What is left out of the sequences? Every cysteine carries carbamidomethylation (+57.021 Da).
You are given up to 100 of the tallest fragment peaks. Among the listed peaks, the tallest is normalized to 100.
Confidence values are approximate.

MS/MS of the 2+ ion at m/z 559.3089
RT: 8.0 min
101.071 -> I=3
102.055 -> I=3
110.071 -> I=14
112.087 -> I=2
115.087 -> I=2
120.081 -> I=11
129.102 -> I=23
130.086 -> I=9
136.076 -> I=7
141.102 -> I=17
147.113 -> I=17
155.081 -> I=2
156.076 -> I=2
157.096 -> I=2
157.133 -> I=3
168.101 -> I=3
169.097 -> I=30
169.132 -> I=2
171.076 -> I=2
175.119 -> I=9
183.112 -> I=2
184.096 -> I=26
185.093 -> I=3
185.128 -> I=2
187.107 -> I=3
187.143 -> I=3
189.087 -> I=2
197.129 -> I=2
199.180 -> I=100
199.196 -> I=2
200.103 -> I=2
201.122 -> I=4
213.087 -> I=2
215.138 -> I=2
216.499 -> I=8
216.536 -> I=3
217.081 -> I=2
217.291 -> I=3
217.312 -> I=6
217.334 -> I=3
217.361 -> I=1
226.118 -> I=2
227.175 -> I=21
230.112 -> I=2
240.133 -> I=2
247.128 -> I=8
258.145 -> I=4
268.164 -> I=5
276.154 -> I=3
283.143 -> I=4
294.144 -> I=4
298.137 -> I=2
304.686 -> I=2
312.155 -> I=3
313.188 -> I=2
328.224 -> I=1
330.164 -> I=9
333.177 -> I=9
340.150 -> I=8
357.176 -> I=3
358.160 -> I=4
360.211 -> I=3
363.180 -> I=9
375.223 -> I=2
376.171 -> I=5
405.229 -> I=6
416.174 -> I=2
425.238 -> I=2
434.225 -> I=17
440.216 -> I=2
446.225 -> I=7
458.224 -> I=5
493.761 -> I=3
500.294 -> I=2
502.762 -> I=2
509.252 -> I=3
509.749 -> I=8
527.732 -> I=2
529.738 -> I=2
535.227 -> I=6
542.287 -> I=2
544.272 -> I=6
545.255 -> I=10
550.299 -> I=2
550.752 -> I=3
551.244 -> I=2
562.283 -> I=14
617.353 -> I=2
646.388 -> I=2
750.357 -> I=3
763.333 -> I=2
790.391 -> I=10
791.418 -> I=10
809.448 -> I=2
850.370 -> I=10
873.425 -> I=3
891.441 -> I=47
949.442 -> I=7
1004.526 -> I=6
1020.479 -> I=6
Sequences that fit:
- LITK(+100.02)QTGEK, probability 99%
PTMs: succinylation on K4
Molecular formula: C48H84N12O18
Intensity explained: 52%
Bond coverage: 8 of 8
Protein: Succinate--CoA ligase [ADP-forming] subunit beta, mitochondrial (Sucla2, Q9Z2I9)
Protein positions: 140-148
Species: Mus musculus
What each peak is: 147.11 -> y1 | 276.15 -> y2 | 333.18 -> y3 | 434.23 -> y4 | 562.28 -> y5 | 790.39 -> y6 | 891.44 -> y7 | 446.23 -> y7++ | 1004.53 -> y8 | 502.76 -> y8++ | 227.18 -> b2 | 328.22 -> b3 | 129.10 -> y1-H2O | 130.09 -> y1-NH3 | 258.15 -> y2-H2O | 544.27 -> y5-H2O | 545.26 -> y5-NH3 | 873.43 -> y7-H2O | 493.76 -> y8-H2O++ | 199.18 -> a2 | 550.30 -> p-H2O++ | 187.14 -> IT-CO internal | 197.13 -> IT-H2O internal | 215.14 -> IT internal | 230.11 -> QT internal | 312.16 -> TK(+100.02)-H2O internal | 330.16 -> TK(+100.02) internal | 357.18 -> K(+100.02)Q internal | 416.17 -> QTGE internal | 440.22 -> TK(+100.02)Q-H2O internal | 458.22 -> TK(+100.02)Q internal | 101.07 -> immonium Q | 102.06 -> immonium E

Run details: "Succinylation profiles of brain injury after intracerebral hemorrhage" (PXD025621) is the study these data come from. The biological material was derived from Mus musculus. Recorded for this sample: strain: C57BL/6; material: brain tissue; treatment: sham (saline injection); time: 3 days after surgery; extract: succinyllysine-enriched peptides. The peptides come from proteins digested with trypsin. The measurements used Q Exactive HF as the mass spectrometer and HCD for fragmentation.